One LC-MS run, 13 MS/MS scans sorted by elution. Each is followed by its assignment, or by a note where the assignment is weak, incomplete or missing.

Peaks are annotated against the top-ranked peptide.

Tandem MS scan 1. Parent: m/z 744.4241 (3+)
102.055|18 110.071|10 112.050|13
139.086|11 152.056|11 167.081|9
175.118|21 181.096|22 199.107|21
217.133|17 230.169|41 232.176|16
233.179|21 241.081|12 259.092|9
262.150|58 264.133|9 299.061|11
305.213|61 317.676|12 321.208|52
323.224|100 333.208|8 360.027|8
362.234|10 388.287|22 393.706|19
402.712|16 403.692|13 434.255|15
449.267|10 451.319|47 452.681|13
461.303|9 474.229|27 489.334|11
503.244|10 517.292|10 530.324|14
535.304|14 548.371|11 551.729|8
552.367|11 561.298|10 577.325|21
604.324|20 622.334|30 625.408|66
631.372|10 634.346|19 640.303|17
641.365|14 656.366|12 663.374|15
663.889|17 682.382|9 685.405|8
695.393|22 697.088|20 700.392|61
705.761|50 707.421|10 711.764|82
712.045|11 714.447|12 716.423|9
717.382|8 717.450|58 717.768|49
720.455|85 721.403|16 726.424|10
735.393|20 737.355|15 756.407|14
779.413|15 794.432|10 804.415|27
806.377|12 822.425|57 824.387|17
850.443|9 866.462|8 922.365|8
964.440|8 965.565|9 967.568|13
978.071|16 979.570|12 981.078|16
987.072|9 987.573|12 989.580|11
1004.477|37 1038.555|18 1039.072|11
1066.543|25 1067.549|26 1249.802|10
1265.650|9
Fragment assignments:
451.319	y1
552.367	y2
720.455	y4
1249.802	y6
625.408	y6++
717.450	y8++
530.324	b2
631.372	b3
756.407	b8++
700.392	b4-H3PO4
964.440	b6-H2O
707.421	b8-H3PO4++
711.764	prec-H3PO4+++
714.447	int. PSPK[+304.2071]
305.213	whole tag
Peptide candidates:
1) [+304.2071]-PQTS[+79.9663]PSPK[+304.2071]PATK[+304.2071] [98%]
Precursor mass error: -1.8 ppm
Neutral mass: 2230.250 Da

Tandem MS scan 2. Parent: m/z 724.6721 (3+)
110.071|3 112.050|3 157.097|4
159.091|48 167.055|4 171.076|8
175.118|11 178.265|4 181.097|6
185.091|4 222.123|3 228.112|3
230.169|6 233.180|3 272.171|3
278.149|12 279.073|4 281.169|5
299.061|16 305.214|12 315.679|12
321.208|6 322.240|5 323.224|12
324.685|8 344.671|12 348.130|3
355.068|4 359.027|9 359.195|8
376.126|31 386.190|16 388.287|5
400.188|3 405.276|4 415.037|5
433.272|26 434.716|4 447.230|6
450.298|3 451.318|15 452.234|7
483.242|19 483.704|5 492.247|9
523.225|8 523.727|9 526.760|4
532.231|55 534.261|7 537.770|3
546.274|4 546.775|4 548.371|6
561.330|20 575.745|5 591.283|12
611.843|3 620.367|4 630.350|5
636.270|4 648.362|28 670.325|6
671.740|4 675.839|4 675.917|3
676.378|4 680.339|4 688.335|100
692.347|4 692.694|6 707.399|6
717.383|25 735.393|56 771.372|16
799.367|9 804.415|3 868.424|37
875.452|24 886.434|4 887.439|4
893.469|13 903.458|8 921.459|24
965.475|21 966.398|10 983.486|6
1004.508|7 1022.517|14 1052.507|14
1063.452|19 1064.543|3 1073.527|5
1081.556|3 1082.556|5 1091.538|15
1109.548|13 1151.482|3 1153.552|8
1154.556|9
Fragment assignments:
175.118	y1
447.230	y4
534.261	y5
591.283	y6
688.335	y7
344.671	y7++
966.398	y9
483.704	y9++
1063.452	y10
532.231	y10++
575.745	y11++
433.272	b1
561.330	b2
648.362	b3
735.393	b4
1022.517	b6
1109.548	b7
670.325	y7-H2O
771.372	y8-H3PO4
386.190	y8-H3PO4++
868.424	y9-H3PO4
434.716	y9-H3PO4++
965.475	y10-H3PO4
483.242	y10-H3PO4++
523.225	y10-H2O++
1052.507	y11-H3PO4
526.760	y11-H3PO4++
1153.552	y12-H3PO4
630.350	b3-H2O
717.383	b4-H2O
903.458	b5-H2O
1004.508	b6-H2O
1091.538	b7-H2O
405.276	a1
620.367	a3
707.399	a4
1081.556	a7
157.097	int. SP-CO
185.091	int. SP
279.073	int. PT[+79.9663]
376.126	int. PPT[+79.9663]
159.091	W immonium
305.214	whole tag
523.727	y10-H2O++ iso1
1082.556	a7 iso1
1154.556	y12-H3PO4 iso1
Peptide candidates:
1) [+304.2071]-QQSSWTSPPT[+79.9663]PGSSGQR [99%]
Precursor mass error: -1.1 ppm
Neutral mass: 2170.994 Da

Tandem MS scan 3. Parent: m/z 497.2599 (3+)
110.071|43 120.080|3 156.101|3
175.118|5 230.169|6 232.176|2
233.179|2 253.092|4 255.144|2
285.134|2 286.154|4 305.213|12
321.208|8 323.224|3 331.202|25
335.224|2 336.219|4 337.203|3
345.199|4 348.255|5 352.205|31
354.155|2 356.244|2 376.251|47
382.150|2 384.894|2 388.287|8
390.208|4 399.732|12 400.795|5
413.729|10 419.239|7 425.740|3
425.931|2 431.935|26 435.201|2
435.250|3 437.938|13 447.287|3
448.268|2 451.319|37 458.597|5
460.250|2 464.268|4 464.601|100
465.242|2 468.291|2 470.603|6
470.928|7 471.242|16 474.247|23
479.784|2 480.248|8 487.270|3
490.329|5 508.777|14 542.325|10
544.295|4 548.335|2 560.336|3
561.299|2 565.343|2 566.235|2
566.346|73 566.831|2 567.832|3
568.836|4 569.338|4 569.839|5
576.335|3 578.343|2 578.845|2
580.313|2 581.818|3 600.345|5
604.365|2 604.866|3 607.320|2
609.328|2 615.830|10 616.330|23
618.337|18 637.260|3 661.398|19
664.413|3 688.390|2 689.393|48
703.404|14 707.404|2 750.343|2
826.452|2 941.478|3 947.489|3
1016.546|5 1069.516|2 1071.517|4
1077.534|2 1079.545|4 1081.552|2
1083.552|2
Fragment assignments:
451.319	y1
566.346	y2
703.404	y3
352.205	y3++
425.740	y4++
376.251	b1
548.335	y2-H2O
460.250	y5-H3PO4++
1016.546	y6-H3PO4
508.777	y6-H3PO4++
542.325	b3-H3PO4
689.393	b4-H3PO4
826.452	b5-H3PO4
413.729	b5-H3PO4++
941.478	b6-H3PO4
471.242	b6-H3PO4++
348.255	a1
464.601	prec-H3PO4+++
253.092	int. HD
285.134	int. FH
110.071	H immonium
120.080	F immonium
305.213	whole tag
Peptide candidates:
1) [+304.2071]-APS[+79.9663]FHDK[+304.2071] [99%]
Precursor mass error: -3.0 ppm
Neutral mass: 1488.758 Da

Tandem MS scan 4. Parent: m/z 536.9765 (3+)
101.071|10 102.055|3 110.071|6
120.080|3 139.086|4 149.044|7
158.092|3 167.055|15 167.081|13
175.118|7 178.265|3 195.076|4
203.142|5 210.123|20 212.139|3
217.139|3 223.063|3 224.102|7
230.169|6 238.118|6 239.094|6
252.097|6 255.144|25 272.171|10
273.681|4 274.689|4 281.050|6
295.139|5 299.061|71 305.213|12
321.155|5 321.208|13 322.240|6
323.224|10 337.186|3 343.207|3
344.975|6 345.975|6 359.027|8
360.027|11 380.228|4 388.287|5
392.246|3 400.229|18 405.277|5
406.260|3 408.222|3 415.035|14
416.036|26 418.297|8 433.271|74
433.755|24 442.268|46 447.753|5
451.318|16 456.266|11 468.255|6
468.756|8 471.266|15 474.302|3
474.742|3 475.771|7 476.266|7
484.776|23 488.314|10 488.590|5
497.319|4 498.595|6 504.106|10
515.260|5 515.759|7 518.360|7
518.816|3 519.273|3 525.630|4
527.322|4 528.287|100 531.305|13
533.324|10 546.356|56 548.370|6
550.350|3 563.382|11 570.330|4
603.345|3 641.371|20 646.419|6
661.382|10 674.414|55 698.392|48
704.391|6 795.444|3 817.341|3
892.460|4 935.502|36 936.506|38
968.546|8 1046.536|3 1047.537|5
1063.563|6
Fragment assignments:
175.118	y1
935.502	y4
468.255	y4++
1063.563	y5
433.271	b1
546.356	b2
674.414	b3
158.092	y1-NH3
1046.536	y5-NH3
405.277	a1
518.360	a2
646.419	a3
531.305	prec-NH3+++
101.071	Q immonium
120.080	F immonium
305.213	whole tag
936.506	y4 iso1
Peptide candidates:
1) [+304.2071]-QLQK[+304.2071]T[+79.9663]FR [50%]
2) [+304.2071]-LQQT[+79.9663]K[+304.2071]FR [25%]
3) anything else [25%]
More than one peptide fits the precursor and some of the fragments.
Neutral mass: 1607.908 Da

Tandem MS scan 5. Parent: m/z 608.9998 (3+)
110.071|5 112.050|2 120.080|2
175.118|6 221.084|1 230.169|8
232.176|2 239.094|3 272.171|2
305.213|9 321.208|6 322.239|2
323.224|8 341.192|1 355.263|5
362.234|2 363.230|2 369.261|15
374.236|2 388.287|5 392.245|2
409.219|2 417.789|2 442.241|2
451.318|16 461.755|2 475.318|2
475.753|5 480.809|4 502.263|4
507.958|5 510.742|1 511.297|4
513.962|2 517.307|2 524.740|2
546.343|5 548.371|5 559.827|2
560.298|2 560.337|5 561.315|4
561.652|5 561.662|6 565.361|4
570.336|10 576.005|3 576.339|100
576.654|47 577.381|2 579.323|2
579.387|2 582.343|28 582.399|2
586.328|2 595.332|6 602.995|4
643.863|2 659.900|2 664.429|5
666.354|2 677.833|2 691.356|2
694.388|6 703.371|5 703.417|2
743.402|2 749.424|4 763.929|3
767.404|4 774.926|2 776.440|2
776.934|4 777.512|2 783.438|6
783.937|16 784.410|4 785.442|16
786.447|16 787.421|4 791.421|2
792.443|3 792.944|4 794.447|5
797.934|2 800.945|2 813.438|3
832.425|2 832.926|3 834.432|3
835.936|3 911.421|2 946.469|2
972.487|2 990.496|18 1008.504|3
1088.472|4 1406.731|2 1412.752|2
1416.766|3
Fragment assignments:
175.118	y1
409.219	y3
579.323	y5
666.354	y6
767.404	y7
1088.472	y10
369.261	b1++
417.789	b2++
1416.766	b8
561.315	y5-H2O
990.496	y10-H3PO4
480.809	b4-H3PO4++
659.900	b8-H3PO4++
703.417	b9-H3PO4++
743.402	b9-H2O++
576.339	prec-H3PO4+++
602.995	prec-H2O+++
120.080	F immonium
305.213	whole tag
Peptide candidates:
1) [+304.2071]-K[+304.2071]PGS[+79.9663]TSAVSFR [99%]
Precursor mass error: -0.9 ppm
Neutral mass: 1823.978 Da

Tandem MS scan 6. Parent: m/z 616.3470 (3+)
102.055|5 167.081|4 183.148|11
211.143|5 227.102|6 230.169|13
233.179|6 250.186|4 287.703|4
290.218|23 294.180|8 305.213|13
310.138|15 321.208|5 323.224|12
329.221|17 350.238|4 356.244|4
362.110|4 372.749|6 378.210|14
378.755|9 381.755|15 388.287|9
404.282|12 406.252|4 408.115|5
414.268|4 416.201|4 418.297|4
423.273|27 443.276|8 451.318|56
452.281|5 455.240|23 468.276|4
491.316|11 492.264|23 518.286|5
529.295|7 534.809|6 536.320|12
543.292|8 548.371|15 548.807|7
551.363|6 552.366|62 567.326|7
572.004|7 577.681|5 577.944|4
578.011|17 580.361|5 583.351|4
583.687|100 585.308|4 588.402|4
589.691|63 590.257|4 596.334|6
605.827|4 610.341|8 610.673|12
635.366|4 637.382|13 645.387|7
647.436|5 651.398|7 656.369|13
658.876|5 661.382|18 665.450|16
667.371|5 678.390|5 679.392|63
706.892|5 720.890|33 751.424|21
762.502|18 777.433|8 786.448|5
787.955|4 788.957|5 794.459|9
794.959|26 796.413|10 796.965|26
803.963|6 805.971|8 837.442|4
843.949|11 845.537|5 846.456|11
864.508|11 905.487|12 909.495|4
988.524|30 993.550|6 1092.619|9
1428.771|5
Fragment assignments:
451.318	y1
580.361	y2
637.382	y3
751.424	y4
864.508	y5
993.550	y6
1092.619	y7
418.297	b1
287.703	b2++
378.210	b3++
492.264	b5++
548.807	b6++
605.827	b7++
329.221	b3-H3PO4++
378.755	b4-H3PO4++
443.276	b5-H3PO4++
583.687	prec-H3PO4+++
610.341	prec-H2O+++
610.673	prec-NH3+++
102.055	E immonium
305.213	whole tag
Peptide candidates:
1) [+304.2071]-IRT[+79.9663]VEINGEK[+304.2071] [99%]
Precursor mass error: -1.0 ppm
Neutral mass: 1846.019 Da

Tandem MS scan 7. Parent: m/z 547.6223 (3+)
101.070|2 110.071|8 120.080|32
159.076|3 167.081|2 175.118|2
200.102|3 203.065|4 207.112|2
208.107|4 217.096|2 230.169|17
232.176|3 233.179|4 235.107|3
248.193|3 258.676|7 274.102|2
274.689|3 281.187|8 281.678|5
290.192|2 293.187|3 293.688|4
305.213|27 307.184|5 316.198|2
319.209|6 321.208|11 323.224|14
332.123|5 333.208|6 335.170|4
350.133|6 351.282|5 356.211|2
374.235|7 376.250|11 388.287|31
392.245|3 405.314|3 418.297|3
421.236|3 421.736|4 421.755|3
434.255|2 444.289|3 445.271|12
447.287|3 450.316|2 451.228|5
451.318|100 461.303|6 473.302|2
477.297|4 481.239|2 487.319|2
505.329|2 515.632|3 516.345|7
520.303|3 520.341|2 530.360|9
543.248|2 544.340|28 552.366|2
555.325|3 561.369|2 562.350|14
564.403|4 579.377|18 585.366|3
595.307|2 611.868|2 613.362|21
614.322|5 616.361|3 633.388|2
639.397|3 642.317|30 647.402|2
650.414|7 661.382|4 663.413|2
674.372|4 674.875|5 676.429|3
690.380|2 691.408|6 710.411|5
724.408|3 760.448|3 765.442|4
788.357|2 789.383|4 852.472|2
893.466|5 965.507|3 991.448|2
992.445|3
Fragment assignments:
451.318	y1
579.377	y2
290.192	y2++
650.414	y3
765.442	y4
852.472	y5
543.248	b2
642.317	b3
789.383	b4
991.448	b6
561.369	y2-H2O
562.350	y2-NH3
281.678	y2-NH3++
633.388	y3-NH3
445.271	b2-H3PO4
544.340	b3-H3PO4
691.408	b4-H3PO4
893.466	b6-H3PO4
614.322	a3
200.102	int. AQ
203.065	int. SD
207.112	int. FS-CO
217.096	int. FS-H2O
235.107	int. FS
274.102	int. SDA
332.123	int. FSD-H2O
350.133	int. FSD
101.070	Q immonium
120.080	F immonium
305.213	whole tag
Peptide candidates:
1) [+304.2071]-S[+79.9663]AVFSDAQK[+304.2071] [90%]
Precursor mass error: -1.0 ppm
Neutral mass: 1639.845 Da

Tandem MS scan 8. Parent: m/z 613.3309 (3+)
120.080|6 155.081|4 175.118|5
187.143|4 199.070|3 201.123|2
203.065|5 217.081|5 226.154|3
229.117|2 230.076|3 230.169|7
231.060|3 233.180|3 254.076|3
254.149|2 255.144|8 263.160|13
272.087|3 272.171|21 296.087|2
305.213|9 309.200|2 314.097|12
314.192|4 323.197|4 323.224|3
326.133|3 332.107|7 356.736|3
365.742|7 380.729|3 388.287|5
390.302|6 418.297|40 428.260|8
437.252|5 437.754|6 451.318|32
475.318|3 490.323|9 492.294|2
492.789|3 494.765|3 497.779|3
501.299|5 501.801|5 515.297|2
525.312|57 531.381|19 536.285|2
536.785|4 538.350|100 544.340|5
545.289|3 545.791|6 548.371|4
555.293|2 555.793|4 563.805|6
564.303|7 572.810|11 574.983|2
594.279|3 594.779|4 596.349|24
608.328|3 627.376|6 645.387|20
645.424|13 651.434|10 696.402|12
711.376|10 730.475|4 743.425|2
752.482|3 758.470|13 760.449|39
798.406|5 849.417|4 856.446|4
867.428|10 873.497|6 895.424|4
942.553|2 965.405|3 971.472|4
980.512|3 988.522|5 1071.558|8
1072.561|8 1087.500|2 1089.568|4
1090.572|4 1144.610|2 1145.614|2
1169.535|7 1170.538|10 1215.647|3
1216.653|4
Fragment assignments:
451.318	y1
538.350	y2
651.434	y3
752.482	y4
418.297	b1
475.318	b2
856.446	b5
971.472	b6
544.340	b3-H3PO4
645.387	b4-H3PO4
758.470	b5-H3PO4
873.497	b6-H3PO4
988.522	b7-H3PO4
1089.568	b8-H3PO4
1169.535	b8-H2O
390.302	a1
314.097	int. DDT-H2O
332.107	int. DDT
305.213	whole tag
1090.572	b8-H3PO4 iso1
1170.538	b8-H2O iso1
Peptide candidates:
1) [+304.2071]-IGS[+79.9663]TIDDTISK[+304.2071] [85%]
2) [+304.2071]-IGST[+79.9663]IDDTISK[+304.2071] [10%]
Localization is not certain.
Precursor mass error: -1.2 ppm
Neutral mass: 1836.971 Da

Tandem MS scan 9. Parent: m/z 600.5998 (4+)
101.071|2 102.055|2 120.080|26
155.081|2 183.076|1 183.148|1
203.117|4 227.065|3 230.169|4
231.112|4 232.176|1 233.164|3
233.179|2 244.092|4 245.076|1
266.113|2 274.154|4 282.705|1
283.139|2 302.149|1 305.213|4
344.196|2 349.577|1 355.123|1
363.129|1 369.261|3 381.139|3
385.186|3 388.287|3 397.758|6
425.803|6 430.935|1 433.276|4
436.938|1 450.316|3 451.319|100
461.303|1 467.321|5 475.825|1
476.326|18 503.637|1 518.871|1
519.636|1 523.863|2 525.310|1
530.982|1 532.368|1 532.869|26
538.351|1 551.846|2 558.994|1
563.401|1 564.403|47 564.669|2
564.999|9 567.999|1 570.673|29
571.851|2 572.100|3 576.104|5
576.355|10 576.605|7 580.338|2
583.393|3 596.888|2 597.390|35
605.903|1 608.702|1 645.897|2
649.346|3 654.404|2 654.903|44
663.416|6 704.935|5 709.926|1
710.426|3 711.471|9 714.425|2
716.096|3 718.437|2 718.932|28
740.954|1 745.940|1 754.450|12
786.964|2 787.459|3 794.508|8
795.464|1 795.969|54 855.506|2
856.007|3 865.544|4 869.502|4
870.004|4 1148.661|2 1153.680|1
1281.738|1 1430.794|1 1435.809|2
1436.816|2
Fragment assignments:
451.319	y1
564.403	y2
282.705	y2++
711.471	y3
369.261	b1++
425.803	b2++
476.326	b3++
532.869	b4++
597.390	b5++
654.903	b6++
718.932	b7++
754.450	b8++
794.508	y4-H3PO4
397.758	y4-H3PO4++
865.544	y5-H3PO4
433.276	y5-H3PO4++
467.321	b3-H2O++
523.863	b4-H2O++
645.897	b6-H2O++
709.926	b7-H2O++
745.940	b8-NH3++
795.969	b9-H3PO4++
869.502	b10-H3PO4++
576.104	prec-H3PO4++++
227.065	int. ED-H2O
244.092	int. DQ
245.076	int. ED
101.071	Q immonium
102.055	E immonium
120.080	F immonium
305.213	whole tag
576.355	prec-H3PO4++++ iso1
576.605	prec-H3PO4++++ iso2
870.004	b10-H3PO4++ iso1
Peptide candidates:
1) [+304.2071]-K[+304.2071]LTLEDQAT[+79.9663]FIK[+304.2071] [99%]
Precursor mass error: +0.3 ppm
Neutral mass: 2398.370 Da

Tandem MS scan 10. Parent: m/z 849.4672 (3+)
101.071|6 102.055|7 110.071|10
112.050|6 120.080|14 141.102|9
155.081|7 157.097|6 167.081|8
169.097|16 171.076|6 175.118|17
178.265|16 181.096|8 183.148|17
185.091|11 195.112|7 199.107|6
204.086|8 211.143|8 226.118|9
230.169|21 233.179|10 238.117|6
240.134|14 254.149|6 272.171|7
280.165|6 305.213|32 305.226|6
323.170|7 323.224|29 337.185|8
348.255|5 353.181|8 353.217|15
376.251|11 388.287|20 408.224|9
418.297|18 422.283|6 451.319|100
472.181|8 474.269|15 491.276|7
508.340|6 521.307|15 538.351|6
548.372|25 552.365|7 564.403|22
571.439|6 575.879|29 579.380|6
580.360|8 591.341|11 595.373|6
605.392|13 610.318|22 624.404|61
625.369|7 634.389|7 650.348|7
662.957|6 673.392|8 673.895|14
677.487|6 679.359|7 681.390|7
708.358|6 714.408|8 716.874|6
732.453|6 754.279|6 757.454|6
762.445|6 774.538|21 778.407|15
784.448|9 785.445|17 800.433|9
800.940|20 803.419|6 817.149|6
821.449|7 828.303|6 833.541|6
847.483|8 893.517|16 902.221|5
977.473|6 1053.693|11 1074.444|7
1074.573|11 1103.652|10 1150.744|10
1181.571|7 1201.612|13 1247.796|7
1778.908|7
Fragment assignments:
451.319	y1
564.403	y2
677.487	y3
774.538	y4
673.392	y9++
610.318	b3
778.407	b5
1201.612	b10
422.283	y5-H3PO4++
1053.693	y7-H3PO4
1150.744	y8-H3PO4
575.879	y8-H3PO4++
1247.796	y9-H3PO4
624.404	y9-H3PO4++
714.408	b5-CH4SO
785.445	b6-CH4SO
240.134	int. PAA
337.185	int. PAAP
353.181	int. APSP
305.213	whole tag
Peptide candidates:
1) [+304.2071]-M[+15.9949]ASPAAPSPAPPPIS[+79.9663]PIIK[+304.2071] [98%]
Precursor mass error: -3.1 ppm
Neutral mass: 2545.380 Da

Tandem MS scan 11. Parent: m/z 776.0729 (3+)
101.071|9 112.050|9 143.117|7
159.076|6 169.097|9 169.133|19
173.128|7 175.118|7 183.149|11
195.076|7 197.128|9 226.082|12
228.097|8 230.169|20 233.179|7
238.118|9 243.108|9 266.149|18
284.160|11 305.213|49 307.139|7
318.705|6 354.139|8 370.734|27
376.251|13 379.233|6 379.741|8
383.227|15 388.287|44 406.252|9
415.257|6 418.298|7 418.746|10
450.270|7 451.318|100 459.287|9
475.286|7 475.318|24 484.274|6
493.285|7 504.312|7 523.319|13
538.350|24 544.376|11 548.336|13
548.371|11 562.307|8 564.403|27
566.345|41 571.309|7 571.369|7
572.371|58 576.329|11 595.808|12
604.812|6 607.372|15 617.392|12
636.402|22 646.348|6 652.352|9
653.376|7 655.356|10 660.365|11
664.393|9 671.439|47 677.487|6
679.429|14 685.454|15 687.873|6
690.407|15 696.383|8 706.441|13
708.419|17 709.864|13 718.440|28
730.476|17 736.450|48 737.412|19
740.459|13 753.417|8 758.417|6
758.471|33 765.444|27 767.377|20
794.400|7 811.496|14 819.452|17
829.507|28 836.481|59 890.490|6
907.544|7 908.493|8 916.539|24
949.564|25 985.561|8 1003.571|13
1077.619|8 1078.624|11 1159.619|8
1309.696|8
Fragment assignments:
451.318	y1
538.350	y2
376.251	b1
523.319	b2
636.402	b3
765.444	b4
836.481	b5
949.564	b6
1077.619	b7
607.372	y3-H3PO4
708.419	y4-H3PO4
908.493	y6-H3PO4
101.071	Q immonium
305.213	whole tag
1078.624	b7 iso1
Peptide candidates:
1) [+304.2071]-AFLEALQNQAETS[+79.9663]SK[+304.2071] with an M+1 precursor [90%]
2) [+304.2071]-AFLEALQNQAET[+79.9663]SSK[+304.2071] with an M+1 precursor [10%]
Localization is not certain.
Neutral mass: 2325.197 Da (M+1 peak)

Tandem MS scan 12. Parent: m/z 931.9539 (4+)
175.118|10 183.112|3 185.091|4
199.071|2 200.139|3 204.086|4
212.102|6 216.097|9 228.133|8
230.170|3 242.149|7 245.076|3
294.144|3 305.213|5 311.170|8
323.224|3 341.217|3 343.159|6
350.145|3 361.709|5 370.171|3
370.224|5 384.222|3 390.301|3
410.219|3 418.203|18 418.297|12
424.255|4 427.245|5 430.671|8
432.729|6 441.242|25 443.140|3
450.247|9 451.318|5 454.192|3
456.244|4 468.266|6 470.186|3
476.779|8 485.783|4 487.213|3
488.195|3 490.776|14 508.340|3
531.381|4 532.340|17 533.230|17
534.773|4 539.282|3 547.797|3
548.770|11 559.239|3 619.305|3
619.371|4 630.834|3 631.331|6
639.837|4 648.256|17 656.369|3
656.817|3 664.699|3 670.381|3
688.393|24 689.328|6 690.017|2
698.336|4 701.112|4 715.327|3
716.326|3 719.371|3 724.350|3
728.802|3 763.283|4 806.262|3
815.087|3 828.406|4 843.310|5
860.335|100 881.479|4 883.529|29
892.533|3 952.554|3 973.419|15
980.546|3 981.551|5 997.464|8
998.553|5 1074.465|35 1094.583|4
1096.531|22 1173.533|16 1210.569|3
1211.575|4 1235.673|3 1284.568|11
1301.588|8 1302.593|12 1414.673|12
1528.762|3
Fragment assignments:
175.118	y1
418.203	y3
533.230	y4
648.256	y5
763.283	y6
860.335	y7
430.671	y7++
973.419	y8
487.213	y8++
1074.465	y9
1173.533	y10
1301.588	y11
1414.673	y12
418.297	b1
532.340	b2
619.371	b3
997.464	b6
1096.531	b7
1210.569	b8
843.310	y7-NH3
1284.568	y11-NH3
688.393	b4-H3PO4
998.553	b7-H3PO4
390.301	a1
200.139	int. LN-CO
212.102	int. PN
216.097	int. NT
228.133	int. LN
242.149	int. IQ
245.076	int. ED
311.170	int. PNV
341.217	int. LNI
343.159	int. DLN
443.140	int. PDDD
456.244	int. DLNI
305.213	whole tag
1211.575	b8 iso1
1302.593	y11 iso1
Peptide candidates:
1) [+304.2071]-INSS[+79.9663]PNVNTTASGVEDLNIIQVTIPDDDNER [98%]
Precursor mass error: +1.7 ppm
Neutral mass: 3723.786 Da

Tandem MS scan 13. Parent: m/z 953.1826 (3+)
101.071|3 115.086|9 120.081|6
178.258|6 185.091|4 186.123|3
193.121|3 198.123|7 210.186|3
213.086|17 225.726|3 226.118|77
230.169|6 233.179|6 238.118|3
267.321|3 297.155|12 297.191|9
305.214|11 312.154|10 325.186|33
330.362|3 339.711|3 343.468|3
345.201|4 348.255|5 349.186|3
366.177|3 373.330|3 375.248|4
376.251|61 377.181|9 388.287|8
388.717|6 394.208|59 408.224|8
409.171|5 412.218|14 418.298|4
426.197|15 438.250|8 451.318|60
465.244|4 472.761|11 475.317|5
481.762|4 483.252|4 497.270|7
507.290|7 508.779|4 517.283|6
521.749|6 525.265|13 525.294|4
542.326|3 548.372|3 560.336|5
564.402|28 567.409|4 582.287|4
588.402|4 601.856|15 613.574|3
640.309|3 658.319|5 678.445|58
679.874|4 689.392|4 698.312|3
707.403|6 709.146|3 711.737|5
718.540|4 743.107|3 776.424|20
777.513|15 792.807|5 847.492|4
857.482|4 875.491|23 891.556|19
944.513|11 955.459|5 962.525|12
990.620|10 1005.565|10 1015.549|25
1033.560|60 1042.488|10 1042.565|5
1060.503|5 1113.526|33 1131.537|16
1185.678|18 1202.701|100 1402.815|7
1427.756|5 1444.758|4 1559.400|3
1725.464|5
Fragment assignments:
451.318	y1
564.402	y2
678.445	y3
777.513	y4
891.556	y5
990.620	y6
1202.701	y8
601.856	y8++
1402.815	y10
376.251	b1
560.336	b3
707.403	b4
1060.503	b7
1131.537	b8
1185.678	y8-NH3
542.326	b3-H2O
689.392	b4-H2O
776.424	b5-H3PO4
875.491	b6-H3PO4
955.459	b6-H2O
962.525	b7-H3PO4
1042.488	b7-H2O
1033.560	b8-H3PO4
1113.526	b8-H2O
348.255	a1
185.091	int. PS
198.123	int. PQ-CO
213.086	int. PD
226.118	int. PQ
297.155	int. APQ
312.154	int. PDV
325.186	int. PQV
412.218	int. PQVS
426.197	int. PDVN
525.265	int. PDVNV
101.071	Q immonium
120.081	F immonium
305.214	whole tag
Peptide candidates:
1) [+304.2071]-APSFS[+79.9663]VSAPQVSIPDVNVNLK[+304.2071] [98%]
Precursor mass error: -0.8 ppm
Neutral mass: 2856.526 Da

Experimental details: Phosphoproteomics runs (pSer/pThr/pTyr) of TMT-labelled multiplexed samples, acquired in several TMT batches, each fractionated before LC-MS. TMT-labelled peptides enriched for phosphopeptides (pS/pT/pY), fractionated, analysed by LC-MS with a 180 min gradient. Recorded for this sample: fraction: 1. Digestion: trypsin. Precursors were fragmented using HCD.